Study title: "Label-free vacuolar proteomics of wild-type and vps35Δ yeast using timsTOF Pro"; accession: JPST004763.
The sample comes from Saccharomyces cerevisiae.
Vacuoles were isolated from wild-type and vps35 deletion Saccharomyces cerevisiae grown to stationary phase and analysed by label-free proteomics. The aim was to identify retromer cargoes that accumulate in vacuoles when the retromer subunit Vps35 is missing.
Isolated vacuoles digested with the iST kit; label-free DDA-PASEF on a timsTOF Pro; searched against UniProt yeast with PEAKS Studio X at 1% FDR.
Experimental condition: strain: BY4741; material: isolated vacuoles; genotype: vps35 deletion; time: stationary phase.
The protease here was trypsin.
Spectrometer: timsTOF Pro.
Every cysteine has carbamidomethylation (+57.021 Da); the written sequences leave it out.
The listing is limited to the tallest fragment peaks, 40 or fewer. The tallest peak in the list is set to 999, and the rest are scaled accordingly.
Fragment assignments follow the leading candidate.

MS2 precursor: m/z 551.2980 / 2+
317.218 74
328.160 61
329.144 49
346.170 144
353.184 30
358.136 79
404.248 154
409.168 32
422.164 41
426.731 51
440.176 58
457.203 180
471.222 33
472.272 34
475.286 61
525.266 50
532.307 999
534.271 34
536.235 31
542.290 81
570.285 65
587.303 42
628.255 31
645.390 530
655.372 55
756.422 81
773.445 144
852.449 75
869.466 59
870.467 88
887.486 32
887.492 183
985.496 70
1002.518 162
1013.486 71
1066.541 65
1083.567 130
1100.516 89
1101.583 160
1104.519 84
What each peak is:
m/z 317.218: y(3) +IGK
m/z 404.248: y(4) +S
m/z 475.286: y(5) +A
m/z 532.307: y(6) +G
m/z 645.390: y(7) +I
m/z 773.445: y(8) +Q
m/z 887.492: y(9) +N
m/z 1002.518: y(10) +D
m/z 329.144: b(3) +VDN
m/z 457.203: b(4) +Q
m/z 570.285: b(5) +I
m/z 756.422: y(8)-NH3
m/z 870.467: y(9)-NH3
m/z 985.496: y(10)-NH3
m/z 440.176: b(4)-NH3
m/z 542.290: p-H2O²⁺
m/z 1101.583: p
m/z 358.136: internal-DNQ
m/z 471.222: internal-DNQI
Interpretation: VDNQIGASIGK (confident, 99%)
PTMs: none | Chemical formula: C46H80N14O17 | Calculated mass: 1100.5826 Da | Precursor mass error: -1.0 ppm | Share of listed intensity explained: 72% | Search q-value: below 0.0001 | Protein match: V-type proton ATPase subunit C (VMA5, P31412) | Protein positions: 71-81 | Organism: Saccharomyces cerevisiae | Measured neutral mass: 1100.581 Da